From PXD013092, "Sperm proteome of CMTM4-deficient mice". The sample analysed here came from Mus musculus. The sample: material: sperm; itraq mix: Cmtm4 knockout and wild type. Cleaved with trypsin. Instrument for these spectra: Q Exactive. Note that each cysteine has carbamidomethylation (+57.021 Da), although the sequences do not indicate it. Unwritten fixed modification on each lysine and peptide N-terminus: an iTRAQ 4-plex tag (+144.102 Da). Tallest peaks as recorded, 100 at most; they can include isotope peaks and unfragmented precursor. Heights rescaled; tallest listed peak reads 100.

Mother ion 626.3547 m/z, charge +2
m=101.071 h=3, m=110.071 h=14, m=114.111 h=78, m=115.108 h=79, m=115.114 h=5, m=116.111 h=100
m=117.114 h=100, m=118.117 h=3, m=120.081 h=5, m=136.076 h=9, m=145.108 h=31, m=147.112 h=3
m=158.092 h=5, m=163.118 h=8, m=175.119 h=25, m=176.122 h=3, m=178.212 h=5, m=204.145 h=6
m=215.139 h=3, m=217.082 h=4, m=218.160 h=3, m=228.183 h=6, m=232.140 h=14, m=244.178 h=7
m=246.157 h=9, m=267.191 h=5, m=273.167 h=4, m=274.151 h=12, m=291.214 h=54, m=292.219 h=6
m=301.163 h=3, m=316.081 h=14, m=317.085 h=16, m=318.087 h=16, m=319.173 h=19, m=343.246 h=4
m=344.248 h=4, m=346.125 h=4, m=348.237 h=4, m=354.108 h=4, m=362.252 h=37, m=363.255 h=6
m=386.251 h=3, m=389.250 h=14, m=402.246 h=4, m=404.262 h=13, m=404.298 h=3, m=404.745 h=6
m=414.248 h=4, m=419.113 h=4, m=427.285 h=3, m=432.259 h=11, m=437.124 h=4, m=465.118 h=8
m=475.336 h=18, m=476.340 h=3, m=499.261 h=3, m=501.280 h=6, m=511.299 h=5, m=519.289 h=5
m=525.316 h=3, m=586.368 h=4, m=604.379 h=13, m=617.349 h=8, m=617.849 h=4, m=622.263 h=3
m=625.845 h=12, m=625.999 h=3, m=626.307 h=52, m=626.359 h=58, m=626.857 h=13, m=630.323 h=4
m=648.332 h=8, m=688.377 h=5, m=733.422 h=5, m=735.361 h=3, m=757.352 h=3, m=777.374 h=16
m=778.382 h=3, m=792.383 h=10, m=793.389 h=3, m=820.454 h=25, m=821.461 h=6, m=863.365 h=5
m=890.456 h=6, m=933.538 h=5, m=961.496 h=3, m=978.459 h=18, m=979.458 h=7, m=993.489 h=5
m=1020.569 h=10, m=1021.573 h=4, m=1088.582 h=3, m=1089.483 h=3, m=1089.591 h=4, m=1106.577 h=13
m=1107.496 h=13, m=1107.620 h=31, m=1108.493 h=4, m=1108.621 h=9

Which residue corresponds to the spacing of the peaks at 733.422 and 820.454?
The residue matching the gap of 87.032 is serine (S), residue mass 87.032.

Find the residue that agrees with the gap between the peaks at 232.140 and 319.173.
The gap equals 87.033 and corresponds to serine (S), which has a residue mass of 87.032.

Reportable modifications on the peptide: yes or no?
None.

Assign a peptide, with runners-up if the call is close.
SSISEELAK [99%]

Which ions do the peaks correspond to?
tag reporter: 116.11
tag reporter: 117.11
tag reporter: 115.11
tag reporter: 114.11
parent 2+: 626.36
y1: 291.21
y2: 362.25
tag ion: 145.11
y6: 820.45
b2: 319.17
y3: 475.34
b6: 777.37
b1: 232.14
parent 2+ 13C: 626.86
a3: 404.26
y4: 604.38
b3: 432.26
y8: 1020.57
b5: 648.33
parent-H2O 2+: 617.35
y1 13C: 292.22
y2 13C: 363.26
y6 13C: 821.46
b4-H2O: 501.28
a1: 204.15
b7: 890.46
tag reporter: 115.11
y5: 733.42
y7: 933.54
b4: 519.29
y8 13C: 1021.57
int(SEE): 346.13
b3-H2O: 414.25
y4-H2O: 586.37
b5-H2O: 630.32
parent-H2O 2+ 13C: 617.85
tag reporter 13C: 118.12
b2-H2O: 301.16
b6 13C: 778.38
y3 13C: 476.34
b8: 961.50

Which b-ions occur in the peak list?
b1, b2, b3, b4, b5, b6, b7 and b8.

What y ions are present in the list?
y1, y2, y3, y4, y5, y6, y7 and y8.

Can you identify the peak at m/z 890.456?
What appears at m/z 890.456 is b7, namely the first 7 residues (SSISEEL), charge 1+.